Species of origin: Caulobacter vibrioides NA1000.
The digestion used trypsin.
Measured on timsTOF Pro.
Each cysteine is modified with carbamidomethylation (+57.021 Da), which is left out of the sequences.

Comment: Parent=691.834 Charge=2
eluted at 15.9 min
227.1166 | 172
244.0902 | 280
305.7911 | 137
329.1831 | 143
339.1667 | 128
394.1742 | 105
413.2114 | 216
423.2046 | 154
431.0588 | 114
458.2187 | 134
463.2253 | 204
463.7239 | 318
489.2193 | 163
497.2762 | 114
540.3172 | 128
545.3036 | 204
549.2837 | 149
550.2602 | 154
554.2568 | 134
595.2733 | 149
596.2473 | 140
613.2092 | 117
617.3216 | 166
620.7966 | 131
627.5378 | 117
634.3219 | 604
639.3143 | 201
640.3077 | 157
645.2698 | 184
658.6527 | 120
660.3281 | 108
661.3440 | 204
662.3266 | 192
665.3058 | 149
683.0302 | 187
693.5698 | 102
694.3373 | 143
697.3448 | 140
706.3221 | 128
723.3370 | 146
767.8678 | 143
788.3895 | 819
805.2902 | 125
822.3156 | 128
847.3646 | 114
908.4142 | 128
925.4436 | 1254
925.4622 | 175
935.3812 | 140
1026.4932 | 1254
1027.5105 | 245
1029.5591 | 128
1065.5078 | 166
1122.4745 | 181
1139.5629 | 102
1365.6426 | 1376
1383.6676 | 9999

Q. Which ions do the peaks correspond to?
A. y5 (545.3036); y6 (660.3281); y7 (788.3895); y8 (925.4436); y8(2+) (463.2253); y9 (1026.4932); y10 (1139.5629); y12(2+) (634.3219); b3 (244.0902); b5 (458.2187); b6 (595.2733); b7 (723.3370); b10 (1065.5078); y8-NH3 (908.4142); b4-H2O (339.1667); b7-NH3 (706.3221); b9-NH3 (935.3812)

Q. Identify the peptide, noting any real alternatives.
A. DGAITHQDNLGNK
How sure: 99%
Runners-up: nothing close

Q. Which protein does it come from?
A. Pirin-like protein CC_1473 (CC_1473, P58113), residues 70 to 82.